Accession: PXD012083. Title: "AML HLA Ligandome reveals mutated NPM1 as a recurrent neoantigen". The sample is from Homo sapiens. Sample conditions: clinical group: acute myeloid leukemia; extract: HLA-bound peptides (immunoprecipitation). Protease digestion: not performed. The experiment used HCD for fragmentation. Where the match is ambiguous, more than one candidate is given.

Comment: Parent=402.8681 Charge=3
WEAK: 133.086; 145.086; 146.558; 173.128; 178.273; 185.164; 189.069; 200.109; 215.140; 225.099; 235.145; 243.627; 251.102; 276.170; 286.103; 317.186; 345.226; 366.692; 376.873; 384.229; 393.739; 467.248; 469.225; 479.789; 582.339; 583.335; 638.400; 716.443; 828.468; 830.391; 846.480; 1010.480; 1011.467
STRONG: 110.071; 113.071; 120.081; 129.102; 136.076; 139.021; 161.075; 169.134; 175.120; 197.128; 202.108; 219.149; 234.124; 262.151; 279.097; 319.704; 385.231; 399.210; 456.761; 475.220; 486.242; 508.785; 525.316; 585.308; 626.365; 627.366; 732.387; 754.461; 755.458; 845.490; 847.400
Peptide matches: {"PVYDFVSHSR": "99%"}
Elemental formula: C55H79N15O16
Source protein: Uridine-cytidine kinase 2 (UCK2, Q9BZX2)
Location: 110-119
Taxon: Homo sapiens
Neutral mass: 1205.582 Da
Order not fixed by the main ion series: P1-V2
Assigned peaks:
mz,ion
110.07,Imm-H
120.08,Imm-F
136.08,Imm-Y
169.13,a2
175.12,y1
197.13,b2
200.11,y3^2
225.10,int(SH)
243.63,y4^2
251.10,int(YD-CO)
262.15,y2
279.10,int(YD)
366.69,y6^2
399.21,y3
475.22,b4
486.24,y4
585.31,y5
732.39,y6
830.39,y7-NH3
847.40,y7
1010.48,y8